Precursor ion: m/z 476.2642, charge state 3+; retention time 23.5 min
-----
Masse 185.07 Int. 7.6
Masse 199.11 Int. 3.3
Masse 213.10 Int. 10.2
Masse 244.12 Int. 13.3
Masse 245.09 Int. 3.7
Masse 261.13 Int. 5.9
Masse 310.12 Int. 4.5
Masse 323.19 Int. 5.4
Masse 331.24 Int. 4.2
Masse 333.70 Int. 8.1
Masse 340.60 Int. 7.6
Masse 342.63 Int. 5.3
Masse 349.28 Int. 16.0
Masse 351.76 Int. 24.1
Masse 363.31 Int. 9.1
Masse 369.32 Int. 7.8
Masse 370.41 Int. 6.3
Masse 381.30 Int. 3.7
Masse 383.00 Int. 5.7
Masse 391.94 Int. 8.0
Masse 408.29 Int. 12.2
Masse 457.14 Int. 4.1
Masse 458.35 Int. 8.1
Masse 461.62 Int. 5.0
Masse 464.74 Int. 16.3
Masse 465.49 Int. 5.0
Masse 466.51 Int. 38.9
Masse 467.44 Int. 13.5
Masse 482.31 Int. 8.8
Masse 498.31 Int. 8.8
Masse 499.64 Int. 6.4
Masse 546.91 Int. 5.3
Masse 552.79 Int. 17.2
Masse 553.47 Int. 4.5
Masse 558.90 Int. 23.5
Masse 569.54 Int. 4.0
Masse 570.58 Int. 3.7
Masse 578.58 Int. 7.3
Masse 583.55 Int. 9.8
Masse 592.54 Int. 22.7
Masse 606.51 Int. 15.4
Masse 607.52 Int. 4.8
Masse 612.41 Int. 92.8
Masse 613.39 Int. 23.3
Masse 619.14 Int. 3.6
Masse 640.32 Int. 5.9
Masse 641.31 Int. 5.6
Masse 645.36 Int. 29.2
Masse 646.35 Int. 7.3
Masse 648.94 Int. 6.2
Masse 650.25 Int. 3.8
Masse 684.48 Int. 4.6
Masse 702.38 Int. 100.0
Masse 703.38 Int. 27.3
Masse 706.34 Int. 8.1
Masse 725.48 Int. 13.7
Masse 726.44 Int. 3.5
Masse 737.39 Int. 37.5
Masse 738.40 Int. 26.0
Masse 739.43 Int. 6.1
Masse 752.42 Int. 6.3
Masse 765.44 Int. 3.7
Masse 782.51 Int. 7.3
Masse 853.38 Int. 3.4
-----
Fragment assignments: y2 (244.12) | y5(2+) (323.19) | y6(2+) (351.76) | b6(2+) or y3-H2O (363.31) | b3 (369.32) | y3 (381.30) | b7(2+) (391.94) | y7(2+) (408.29) | y4 (482.31) | b4 (498.31) | b10-H2O(2+) (583.55) | b10(2+) (592.54) | b5 (612.41) | b5 M+1 (613.39) | y5 (645.36) | y5 M+1 (646.35) | y6 (702.38) | y6 M+1 (703.38) | b6 (725.48) | b6 M+1 (726.44) | b7-NH3 (765.44) | b7 (782.51)
Call: RVLENIGYTHPK
Confidence in the match: confident, 99%
Runners-up: none
Calculated monoisotopic mass: 1425.7728 Da; Error: -1.5 ppm; Share of listed intensity explained: 53%; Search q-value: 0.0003; Observed mass: 1425.771 Da; Order not shown by the fragments: R1-L3, P11-K12

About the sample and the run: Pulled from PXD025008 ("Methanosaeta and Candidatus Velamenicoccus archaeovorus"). Protein digestion was performed with trypsin. Data were collected with CID fragmentation on LTQ Orbitrap Velos. Expect fragment mass errors of up to 0.5 m/z.